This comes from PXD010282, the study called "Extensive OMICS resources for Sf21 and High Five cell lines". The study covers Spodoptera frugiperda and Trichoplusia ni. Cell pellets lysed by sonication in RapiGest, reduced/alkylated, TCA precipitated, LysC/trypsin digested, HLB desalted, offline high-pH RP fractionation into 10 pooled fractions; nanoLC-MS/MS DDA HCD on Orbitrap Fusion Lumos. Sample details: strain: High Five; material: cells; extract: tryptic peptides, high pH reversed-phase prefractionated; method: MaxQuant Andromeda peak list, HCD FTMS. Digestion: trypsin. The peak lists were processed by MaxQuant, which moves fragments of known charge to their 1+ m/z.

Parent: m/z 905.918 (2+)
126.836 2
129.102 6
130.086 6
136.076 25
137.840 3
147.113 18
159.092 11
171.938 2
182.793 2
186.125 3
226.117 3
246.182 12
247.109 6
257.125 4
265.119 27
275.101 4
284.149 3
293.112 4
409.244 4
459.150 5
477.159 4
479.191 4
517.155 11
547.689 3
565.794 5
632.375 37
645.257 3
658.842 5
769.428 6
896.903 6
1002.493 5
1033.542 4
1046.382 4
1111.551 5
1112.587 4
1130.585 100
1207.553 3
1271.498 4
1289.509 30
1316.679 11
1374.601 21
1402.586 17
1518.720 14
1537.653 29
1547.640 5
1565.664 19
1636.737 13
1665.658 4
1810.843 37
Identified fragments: nothing assigned
First choice: unidentified
Neutral mass: 1809.821 Da